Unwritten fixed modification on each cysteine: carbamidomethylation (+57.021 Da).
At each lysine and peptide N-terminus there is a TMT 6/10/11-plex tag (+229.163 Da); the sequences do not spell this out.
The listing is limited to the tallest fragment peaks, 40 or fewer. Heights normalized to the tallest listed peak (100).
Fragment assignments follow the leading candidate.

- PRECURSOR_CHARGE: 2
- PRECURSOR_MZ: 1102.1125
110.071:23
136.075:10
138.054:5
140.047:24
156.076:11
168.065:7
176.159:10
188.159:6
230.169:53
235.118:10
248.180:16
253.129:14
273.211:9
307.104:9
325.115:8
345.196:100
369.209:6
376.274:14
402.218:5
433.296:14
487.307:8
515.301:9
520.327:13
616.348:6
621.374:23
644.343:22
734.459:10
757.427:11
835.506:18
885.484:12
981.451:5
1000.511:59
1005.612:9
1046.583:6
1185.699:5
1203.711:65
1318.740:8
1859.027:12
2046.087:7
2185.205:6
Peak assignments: 230.169 -> whole tag, 345.196 -> b1, 369.209 -> internal PTGI, 376.274 -> y1, 402.218 -> b2, 433.296 -> y2, 487.307 -> a3, 515.301 -> b3, 520.327 -> y3, 616.348 -> a4, 621.374 -> y4, 644.343 -> b4, 734.459 -> y5, 757.427 -> b5, 835.506 -> y6, 885.484 -> b6, 1000.511 -> b7, 1005.612 -> y8, 1185.699 -> y10-H2O, 1203.711 -> y10, 1318.740 -> y11, 1859.027 -> y16
Peptide: N[+0.9840]GIELQDPTGITITSGK
Assignment confidence: 99%
Could also be: n/a
Chemical formula: C90[13C]8H165N21[15N]2O33
Bonds covered: 14 of 16
From protein: Uncharacterized protein (NEMVEDRAFT_v1g246930, A7SRF9)
Protein's organism: Nematostella vectensis
Observed mass: 2202.210 Da
Order taken from the database: P8-T9, G10-I11

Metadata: Source organism: Nematostella vectensis. The sample: material: decellularized mesoglea (extracellular matrix). Digestion: trypsin. Instrument of acquisition: Q Exactive.